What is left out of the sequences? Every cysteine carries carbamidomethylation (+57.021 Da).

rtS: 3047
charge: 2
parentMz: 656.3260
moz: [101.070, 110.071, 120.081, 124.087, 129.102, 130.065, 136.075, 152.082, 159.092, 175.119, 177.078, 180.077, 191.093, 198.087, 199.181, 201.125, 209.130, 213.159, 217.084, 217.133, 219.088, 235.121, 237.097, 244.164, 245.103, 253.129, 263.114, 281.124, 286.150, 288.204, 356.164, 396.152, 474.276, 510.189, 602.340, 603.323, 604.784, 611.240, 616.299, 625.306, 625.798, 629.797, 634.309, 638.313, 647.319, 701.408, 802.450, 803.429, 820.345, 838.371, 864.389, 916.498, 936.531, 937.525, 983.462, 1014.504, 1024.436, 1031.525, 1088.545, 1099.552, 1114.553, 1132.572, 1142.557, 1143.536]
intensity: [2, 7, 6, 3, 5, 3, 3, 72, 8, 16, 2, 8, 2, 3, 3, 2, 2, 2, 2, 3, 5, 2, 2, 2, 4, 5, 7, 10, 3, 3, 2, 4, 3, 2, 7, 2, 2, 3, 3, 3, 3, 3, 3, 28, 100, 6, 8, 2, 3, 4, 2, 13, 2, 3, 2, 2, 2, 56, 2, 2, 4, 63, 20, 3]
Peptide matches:
1. [Acetyl]-HTDNTVQWLR [almost certain, 99%]
Modified residues: acetylation on the N-terminus | Elemental formula: C57H86N18O18 | Mass error: +0.5 ppm | Backbone bonds with an ion: 9 of 9 | Protein match: Ras GTPase-activating-like protein IQGAP2 (IQGAP2, Q13576) | Position in protein: 109-118 | Taxon: Homo sapiens | Neutral mass: 1310.637 Da
Peak annotations:
y1 175.119
y2 288.204
y4 602.340
y5 701.408
y6 802.450
y7 916.498
y8 1031.525
y9 1132.572
b1 180.077
b2 281.124
b3 396.152
b4 510.189
b5 611.240
b7 838.371
y8-NH3 1014.504
y9-H2O 1114.553
b2-H2O 263.114
a1 152.082
a2 253.129
prec-H2O²⁺ 647.319
imm. Q 101.070
imm. H 110.071
imm. W 159.092

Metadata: Organism(s): Homo sapiens. The enzyme used for digestion was trypsin. Fragmentation was done with HCD.